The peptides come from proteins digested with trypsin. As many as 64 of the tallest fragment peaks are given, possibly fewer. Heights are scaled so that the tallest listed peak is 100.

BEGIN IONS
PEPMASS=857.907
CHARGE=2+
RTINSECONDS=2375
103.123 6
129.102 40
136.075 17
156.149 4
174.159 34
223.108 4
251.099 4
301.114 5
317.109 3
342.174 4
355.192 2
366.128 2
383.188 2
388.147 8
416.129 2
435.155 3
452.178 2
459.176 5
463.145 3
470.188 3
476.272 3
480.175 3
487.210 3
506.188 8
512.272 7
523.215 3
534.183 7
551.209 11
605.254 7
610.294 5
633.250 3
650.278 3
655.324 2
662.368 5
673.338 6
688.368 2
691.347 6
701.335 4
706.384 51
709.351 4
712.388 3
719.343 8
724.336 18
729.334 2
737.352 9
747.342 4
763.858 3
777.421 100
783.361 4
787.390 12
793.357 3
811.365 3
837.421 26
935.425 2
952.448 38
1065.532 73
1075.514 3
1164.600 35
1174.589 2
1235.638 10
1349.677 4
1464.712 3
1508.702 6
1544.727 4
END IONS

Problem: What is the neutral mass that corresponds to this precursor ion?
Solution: It is 1713.799 Da, since (m/z − 1.00728) × 2 gives that value.

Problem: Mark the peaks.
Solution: 136.075 -> Imm-Y, 223.108 -> a2+, 251.099 -> b2+, 301.114 -> internal-DNA, 317.109 -> internal-SDN, 366.128 -> b3+, 388.147 -> internal-SDNA, 452.178 -> a4+, 463.145 -> b4-NH3+, 480.175 -> b4+, 523.215 -> a5+, 534.183 -> b5-NH3+, 551.209 -> b5+, 610.294 -> y5+, 633.250 -> b6-NH3+, 650.278 -> b6+, 724.336 -> y6+, 837.421 -> y7+, 935.425 -> y8-NH3+, 952.448 -> y8+, 1065.532 -> y9+, 1164.600 -> y10+, 1235.638 -> y11+, 1349.677 -> y12+, 1464.712 -> y13+

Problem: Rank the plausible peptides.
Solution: {"YSDNAVLDINSSNFR": "99%"}

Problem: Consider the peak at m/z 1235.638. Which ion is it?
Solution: The ion y11+ gives the peak at m/z 1235.638; it corresponds to the last 11 residues (AVLDINSSNFR), charge 1+.

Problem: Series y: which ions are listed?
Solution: y5, y6, y7, y8, y9, y10, y11, y12 and y13.

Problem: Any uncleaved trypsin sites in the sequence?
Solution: No missed sites.